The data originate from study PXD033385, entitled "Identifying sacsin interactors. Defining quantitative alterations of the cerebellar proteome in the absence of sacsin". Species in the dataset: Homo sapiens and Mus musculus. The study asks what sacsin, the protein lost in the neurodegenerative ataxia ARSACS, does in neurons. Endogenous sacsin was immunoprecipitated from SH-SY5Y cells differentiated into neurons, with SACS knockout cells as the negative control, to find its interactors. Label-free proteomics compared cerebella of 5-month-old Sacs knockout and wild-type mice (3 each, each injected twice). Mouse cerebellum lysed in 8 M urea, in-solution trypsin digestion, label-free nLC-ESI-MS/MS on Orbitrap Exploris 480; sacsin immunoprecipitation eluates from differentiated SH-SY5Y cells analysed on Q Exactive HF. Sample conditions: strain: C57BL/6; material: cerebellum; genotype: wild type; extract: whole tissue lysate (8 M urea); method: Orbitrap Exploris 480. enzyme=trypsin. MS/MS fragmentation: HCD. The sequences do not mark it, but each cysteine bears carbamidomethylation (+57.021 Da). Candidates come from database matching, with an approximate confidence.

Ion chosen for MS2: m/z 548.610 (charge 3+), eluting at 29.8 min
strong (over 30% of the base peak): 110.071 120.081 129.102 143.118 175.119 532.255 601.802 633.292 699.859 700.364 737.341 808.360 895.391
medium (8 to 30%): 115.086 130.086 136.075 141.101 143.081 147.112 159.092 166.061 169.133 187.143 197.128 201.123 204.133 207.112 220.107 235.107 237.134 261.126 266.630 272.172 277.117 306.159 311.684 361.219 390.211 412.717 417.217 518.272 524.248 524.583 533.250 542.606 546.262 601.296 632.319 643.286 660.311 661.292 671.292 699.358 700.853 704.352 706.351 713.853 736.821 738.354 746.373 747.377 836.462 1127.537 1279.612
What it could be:
1) VHKPSSLSFEPEMR (confident)
Mods: none | Monoisotopic mass: 1642.8137 Da | Explained intensity: 33% | Bond coverage: 8 of 13 | From protein: WD repeat and FYVE domain-containing protein 3 (Wdfy3, Q6VNB8) | Taxon: Mus musculus | Stretches of unproven order: V1-H2, P4-L7, P11-E12
Peak identities: y1 (175.119), y2 (306.159), y4 (532.255), y4(2+) (266.630), y5 (661.292), y6 (808.360), y7 (895.391), y11 (1279.612), y12(2+) (704.352), b2 (237.134), b8 (836.462), y5-H2O (643.286), precursor-H2O(3+) (542.606), H immonium (110.071), F immonium (120.081)